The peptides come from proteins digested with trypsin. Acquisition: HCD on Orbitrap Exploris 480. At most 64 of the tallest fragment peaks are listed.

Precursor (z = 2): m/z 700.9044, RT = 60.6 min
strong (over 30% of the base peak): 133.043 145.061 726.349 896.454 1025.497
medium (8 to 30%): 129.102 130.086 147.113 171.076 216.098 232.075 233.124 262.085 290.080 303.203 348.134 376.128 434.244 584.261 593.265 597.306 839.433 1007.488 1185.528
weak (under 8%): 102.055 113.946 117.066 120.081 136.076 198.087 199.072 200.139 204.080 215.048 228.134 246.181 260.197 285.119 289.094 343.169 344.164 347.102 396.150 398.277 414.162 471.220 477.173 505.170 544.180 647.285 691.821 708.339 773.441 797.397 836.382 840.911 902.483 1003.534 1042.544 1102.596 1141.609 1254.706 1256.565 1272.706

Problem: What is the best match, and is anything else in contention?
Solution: {"KGLVTEGVEEVIK": "99%"}

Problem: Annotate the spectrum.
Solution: 147.11 = y1+ +K, 260.20 = y2+ +I, 773.44 = y7+, 902.48 = y8+ +E, 1003.53 = y9+ +T, 1102.60 = y10+ +V, 1272.71 = y12+ +GL, 398.28 = b4+, 1042.54 = b10+, 1141.61 = b11+ +V, 1254.71 = b12+ +I, 129.10 = y1-H2O+, 130.09 = y1-NH3+, 102.06 = imm(E)
Probably co-isolated: SGAC[Carbamidomethyl]EGLEYMGVK (2+), giving 145.06 = b2+, 216.10 = b3+, 246.18 = y2+, 303.20 = y3+, 376.13 = b4+, 434.24 = y4+, 505.17 = b5+, 597.31 = y5+, 726.35 = y6+, 839.43 = y7+, 896.45 = y8+, 1025.50 = y9+, 1185.53 = y10+, 1256.57 = y11+